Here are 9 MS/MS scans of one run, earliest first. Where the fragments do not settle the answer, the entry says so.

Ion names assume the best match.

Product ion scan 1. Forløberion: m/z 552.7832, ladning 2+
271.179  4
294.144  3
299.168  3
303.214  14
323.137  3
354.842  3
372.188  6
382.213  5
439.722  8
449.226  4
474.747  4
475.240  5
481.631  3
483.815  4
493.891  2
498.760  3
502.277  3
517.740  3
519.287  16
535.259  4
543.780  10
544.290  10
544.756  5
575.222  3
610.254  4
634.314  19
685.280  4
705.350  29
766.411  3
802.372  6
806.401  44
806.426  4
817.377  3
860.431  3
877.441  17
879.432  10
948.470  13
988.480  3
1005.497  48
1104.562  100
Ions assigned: 303.214 is y(2), 634.314 is y(5), 705.350 is y(6), 806.401 is y(7), 299.168 is b(3), 382.213 is b(4)-H2O, 271.179 is a(3), 543.780 is parent-H2O²⁺, 1104.562 is parent
Interpretation: AVQTASDEKR
P(correct): 0.85
Close rivals: something unlisted [0.15]
Modified residues: none
Calculated monoisotopic mass: 1103.5571 Da
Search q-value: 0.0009
Species: Caulobacter vibrioides

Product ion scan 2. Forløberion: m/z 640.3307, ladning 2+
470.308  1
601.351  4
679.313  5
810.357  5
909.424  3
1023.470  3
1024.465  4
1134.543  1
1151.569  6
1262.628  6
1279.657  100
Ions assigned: 679.313 is y(6), 810.357 is y(7), 909.424 is y(8), 1023.470 is y(9), 1151.569 is y(10), 470.308 is b(4), 601.351 is b(5), 1134.543 is y(10)-NH3, 1279.657 is parent
Interpretation: KKNVMGGFNER
P(correct): 0.99
Modified residues: none
Calculated monoisotopic mass: 1278.6503 Da
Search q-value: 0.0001
Species: Caulobacter vibrioides

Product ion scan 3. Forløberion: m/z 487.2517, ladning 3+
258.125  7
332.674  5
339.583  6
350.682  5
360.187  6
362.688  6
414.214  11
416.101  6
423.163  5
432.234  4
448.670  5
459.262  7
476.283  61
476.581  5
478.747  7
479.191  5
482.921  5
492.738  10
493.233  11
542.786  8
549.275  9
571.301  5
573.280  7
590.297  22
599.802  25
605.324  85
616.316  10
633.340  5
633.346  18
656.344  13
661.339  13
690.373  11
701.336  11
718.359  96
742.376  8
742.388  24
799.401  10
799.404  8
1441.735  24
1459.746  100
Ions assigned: 476.283 is y(4), 605.324 is y(5), 742.388 is y(6), 799.404 is y(7), 432.234 is b(3), 590.297 is b(5), 661.339 is b(6), 718.359 is b(7), 492.738 is b(9)²⁺, 549.275 is b(10)²⁺, 599.802 is b(11)²⁺, 459.262 is y(4)-NH3, 362.688 is y(6)-H2O²⁺, 573.280 is b(5)-NH3, 701.336 is b(7)-NH3, 350.682 is b(7)-H2O²⁺, 633.346 is a(6), 1459.746 is parent
Interpretation: RQFTGAGHELTSR
P(correct): 0.99
Modified residues: none
Calculated monoisotopic mass: 1458.7328 Da
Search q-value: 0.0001
Species: Caulobacter vibrioides

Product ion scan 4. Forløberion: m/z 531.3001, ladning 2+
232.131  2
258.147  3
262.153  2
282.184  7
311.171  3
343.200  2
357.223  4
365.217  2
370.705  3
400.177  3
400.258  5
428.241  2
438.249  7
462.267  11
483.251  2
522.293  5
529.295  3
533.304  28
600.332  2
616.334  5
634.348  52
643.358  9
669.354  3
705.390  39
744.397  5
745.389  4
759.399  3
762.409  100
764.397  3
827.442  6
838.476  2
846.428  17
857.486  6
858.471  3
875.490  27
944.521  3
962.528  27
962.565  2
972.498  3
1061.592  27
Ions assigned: 262.153 is y(2), 462.267 is y(4), 533.304 is y(5), 634.348 is y(6), 705.390 is y(7), 762.409 is y(8), 875.490 is y(9), 438.249 is y(9)²⁺, 962.528 is y(10), 529.295 is b(6), 600.332 is b(7), 357.223 is y(3)-H2O, 258.147 is y(5)-H2O²⁺, 616.334 is y(6)-H2O, 744.397 is y(8)-H2O, 745.389 is y(8)-NH3, 857.486 is y(9)-H2O, 858.471 is y(9)-NH3, 944.521 is y(10)-H2O, 282.184 is b(3)-H2O, 669.354 is b(8)-H2O, 522.293 is parent-H2O²⁺, 1061.592 is parent
Interpretation: VSLGATASLSR
P(correct): 0.99
Modified residues: none
Calculated monoisotopic mass: 1060.5877 Da
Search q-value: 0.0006
Species: Caulobacter vibrioides

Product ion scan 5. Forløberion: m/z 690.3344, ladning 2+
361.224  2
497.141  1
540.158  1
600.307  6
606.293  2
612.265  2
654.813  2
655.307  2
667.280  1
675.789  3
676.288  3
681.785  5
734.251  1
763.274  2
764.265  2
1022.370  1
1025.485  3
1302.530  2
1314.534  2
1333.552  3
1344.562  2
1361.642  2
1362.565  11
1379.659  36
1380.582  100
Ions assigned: 1025.485 is y(10), 606.293 is y(11)²⁺, 654.813 is y(12)²⁺, 655.307 is b(6), 1379.659 is parent
Interpretation: APWGGWGHDGAIR
P(correct): 0.90
Modified residues: none
Calculated monoisotopic mass: 1378.6531 Da
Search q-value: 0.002
Species: Caulobacter vibrioides

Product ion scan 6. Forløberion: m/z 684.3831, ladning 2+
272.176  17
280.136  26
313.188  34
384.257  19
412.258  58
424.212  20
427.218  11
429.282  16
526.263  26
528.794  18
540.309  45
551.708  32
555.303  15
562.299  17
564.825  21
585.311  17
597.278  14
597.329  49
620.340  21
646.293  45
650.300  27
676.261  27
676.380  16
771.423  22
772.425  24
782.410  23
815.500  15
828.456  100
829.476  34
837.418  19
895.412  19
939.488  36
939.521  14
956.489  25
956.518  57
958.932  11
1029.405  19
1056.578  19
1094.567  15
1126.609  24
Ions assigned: 771.423 is y(7), 828.456 is y(8), 956.518 is y(9), 1126.609 is y(11), 313.188 is b(4), 412.258 is b(5), 540.309 is b(6), 597.329 is b(7), 1094.567 is b(12), 939.488 is y(9)-NH3, 555.303 is y(11)-NH3²⁺, 676.380 is b(8)-H2O, 384.257 is a(5)
Interpretation: GLAAVQGPLETGVR
P(correct): 0.90
Modified residues: none
Calculated monoisotopic mass: 1366.7569 Da
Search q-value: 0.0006
Species: Caulobacter vibrioides

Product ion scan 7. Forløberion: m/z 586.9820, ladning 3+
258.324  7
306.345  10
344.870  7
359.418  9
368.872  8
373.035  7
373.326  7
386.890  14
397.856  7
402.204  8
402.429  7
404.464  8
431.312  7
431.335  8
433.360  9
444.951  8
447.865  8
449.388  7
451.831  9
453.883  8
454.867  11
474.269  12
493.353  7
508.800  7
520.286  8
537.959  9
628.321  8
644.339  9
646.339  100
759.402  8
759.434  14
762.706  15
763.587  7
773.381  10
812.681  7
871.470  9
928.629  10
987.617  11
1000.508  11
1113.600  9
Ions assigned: 646.339 is y(6), 644.339 is b(6), 773.381 is b(7), 1000.508 is b(9), 1113.600 is b(10)
Interpretation: GVKPDFEVQIPLSDSK
P(correct): 0.90
Modified residues: none
Calculated monoisotopic mass: 1757.9200 Da
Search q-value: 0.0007
Species: Caulobacter vibrioides

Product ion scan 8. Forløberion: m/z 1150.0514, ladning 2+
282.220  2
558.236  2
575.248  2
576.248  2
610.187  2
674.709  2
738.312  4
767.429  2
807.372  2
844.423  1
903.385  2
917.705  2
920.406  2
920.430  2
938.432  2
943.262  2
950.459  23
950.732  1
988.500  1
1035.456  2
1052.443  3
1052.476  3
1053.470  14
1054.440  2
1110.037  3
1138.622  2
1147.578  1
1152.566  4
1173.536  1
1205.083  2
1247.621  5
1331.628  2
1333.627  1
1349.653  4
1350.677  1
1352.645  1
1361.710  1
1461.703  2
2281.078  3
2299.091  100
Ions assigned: 950.459 is y(9), 1247.621 is y(12), 575.248 is b(5), 738.312 is b(6), 938.432 is b(8), 1052.476 is b(9), 1349.653 is b(12), 920.430 is b(8)-H2O, 1035.456 is b(9)-NH3, 1331.628 is b(12)-H2O, 2299.091 is parent
Interpretation: GEM[+15.9949]LQYTVNPSIPASTFNADK
P(correct): 0.90
Modified residues: oxidation on M3
Calculated monoisotopic mass: 2298.0838 Da
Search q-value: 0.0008
Species: Caulobacter vibrioides

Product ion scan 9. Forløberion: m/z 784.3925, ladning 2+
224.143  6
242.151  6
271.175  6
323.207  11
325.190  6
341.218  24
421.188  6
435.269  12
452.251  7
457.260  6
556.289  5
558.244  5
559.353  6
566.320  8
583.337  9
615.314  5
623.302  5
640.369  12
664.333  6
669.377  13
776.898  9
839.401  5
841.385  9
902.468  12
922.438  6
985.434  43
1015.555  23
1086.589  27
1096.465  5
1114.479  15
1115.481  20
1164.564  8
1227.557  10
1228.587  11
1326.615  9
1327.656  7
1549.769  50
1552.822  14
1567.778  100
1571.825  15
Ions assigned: 435.269 is y(3), 841.385 is y(7), 421.188 is y(7)²⁺, 985.434 is y(9), 1114.479 is y(10), 1227.557 is y(11), 1326.615 is y(12), 242.151 is b(2), 341.218 is b(3), 583.337 is b(5), 640.369 is b(6), 1096.465 is y(10)-H2O, 224.143 is b(2)-H2O, 323.207 is b(3)-H2O, 566.320 is b(5)-NH3, 1115.481 is b(11)-H2O, 1228.587 is b(12)-H2O, 1567.778 is parent
Interpretation: QLVLEGSM[+15.9949]SGDLFR
P(correct): 0.50
Close rivals: QLVIEGSM[+15.9949]SGDLFR [0.50]
Mass alone cannot separate the I and L versions.

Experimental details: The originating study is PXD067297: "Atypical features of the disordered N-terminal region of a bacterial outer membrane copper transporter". organism=Caulobacter vibrioides NA1000. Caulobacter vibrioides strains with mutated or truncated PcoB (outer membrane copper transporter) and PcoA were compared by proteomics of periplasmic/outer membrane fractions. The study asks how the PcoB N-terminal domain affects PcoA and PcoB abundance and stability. Recorded for this sample: strain: NA1000; medium: PYE. Cleaved with trypsin. Spectra were acquired on timsTOF Pro.